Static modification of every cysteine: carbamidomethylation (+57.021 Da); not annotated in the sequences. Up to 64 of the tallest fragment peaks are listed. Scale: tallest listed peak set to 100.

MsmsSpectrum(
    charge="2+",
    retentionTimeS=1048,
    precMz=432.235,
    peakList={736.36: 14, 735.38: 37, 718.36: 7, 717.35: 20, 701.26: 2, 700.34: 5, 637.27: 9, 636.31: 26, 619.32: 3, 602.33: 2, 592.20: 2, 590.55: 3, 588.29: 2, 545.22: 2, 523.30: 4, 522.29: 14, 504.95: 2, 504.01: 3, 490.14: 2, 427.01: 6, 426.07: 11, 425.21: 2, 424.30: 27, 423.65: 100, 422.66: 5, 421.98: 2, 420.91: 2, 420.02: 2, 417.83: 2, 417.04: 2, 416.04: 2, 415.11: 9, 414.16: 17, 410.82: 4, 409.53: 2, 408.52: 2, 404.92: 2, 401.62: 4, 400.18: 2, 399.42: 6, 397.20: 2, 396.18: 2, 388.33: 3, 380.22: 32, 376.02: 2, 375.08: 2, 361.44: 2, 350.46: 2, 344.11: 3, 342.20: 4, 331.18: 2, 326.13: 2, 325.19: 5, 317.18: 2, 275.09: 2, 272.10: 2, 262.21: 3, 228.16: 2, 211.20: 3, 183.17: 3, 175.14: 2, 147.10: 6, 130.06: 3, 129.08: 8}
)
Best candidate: KVNPYDK [99%]
PTMs: none | Elemental formula: C39H62N10O12 | Theoretical neutral mass: 862.4549 Da | Matched intensity: 57% | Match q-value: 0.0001 | From protein: Anaerobic ribonucleoside-triphosphate reductase (nrdD, P28903) | Taxon: Escherichia coli | Neutral mass: 862.455 Da
Identified fragments:
ion	m/z
y1	147.10
y2	262.21
y3	425.21
y4	522.29
y5	636.31
y6	735.38
b3	342.20
b5	602.33
b6	717.35
y1-H2O	129.08
y5-NH3	619.32
b2-NH3	211.20
b3-NH3	325.19
b6-NH3	700.34
p-H2O^2	423.65
y4 iso1	523.30
y5 iso1	637.27
b6-NH3 iso1	701.26
y6 iso1	736.36

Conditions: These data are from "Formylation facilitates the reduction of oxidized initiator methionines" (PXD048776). The origin of the sample is Escherichia coli. Recorded for this sample: method: C18 nanoLC, Orbitrap Fusion Lumos, positive mode, DDA CID. Digestion enzyme: trypsin. Fragmentation = CID. Expect fragment mass errors of up to 0.5 m/z.